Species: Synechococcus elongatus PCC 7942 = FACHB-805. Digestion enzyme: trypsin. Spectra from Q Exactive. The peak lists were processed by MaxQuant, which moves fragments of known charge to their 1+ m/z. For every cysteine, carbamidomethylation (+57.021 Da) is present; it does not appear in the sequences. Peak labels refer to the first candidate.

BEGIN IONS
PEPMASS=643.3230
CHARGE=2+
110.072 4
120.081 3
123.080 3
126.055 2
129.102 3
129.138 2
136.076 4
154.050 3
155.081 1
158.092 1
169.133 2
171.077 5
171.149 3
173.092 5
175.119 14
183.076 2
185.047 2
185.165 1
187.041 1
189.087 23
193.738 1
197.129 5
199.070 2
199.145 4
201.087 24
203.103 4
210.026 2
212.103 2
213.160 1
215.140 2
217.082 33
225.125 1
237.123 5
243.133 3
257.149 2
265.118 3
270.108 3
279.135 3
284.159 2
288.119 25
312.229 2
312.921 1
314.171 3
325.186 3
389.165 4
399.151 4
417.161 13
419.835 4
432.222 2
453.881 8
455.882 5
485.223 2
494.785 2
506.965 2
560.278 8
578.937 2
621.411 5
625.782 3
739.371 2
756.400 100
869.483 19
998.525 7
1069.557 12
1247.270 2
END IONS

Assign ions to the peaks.
175.12 y1 +R, 432.22 y3 +QE, 560.28 y4 +Q, 756.40 y6 +PV, 869.48 y7 +L, 998.53 y8 +E, 1069.56 y9 +A, 217.08 b2 +SQ(deam), 288.12 b3 +A, 417.16 b4 +E, 158.09 y1-NH3, 739.37 y6-NH3, 199.07 b2-H2O, 270.11 b3-H2O, 399.15 b4-H2O, 189.09 a2, 389.17 a4, 169.13 internal-PV-CO, 173.09 internal-Q(deam)A-CO, 197.13 internal-PV, 201.09 internal-Q(deam)A, 215.14 internal-EL-CO, 225.13 internal-EL-H2O, 243.13 internal-EL, 314.17 internal-AEL, 325.19 internal-PVQ

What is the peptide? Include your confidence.
SQ(deam)AELPVQQER - high, 98%

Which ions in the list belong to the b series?
b2, b3 and b4.

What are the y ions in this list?
y1, y3, y4, y6, y7, y8 and y9.

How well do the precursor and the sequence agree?
Theoretical m/z 643.3228; mass error +0.4 ppm.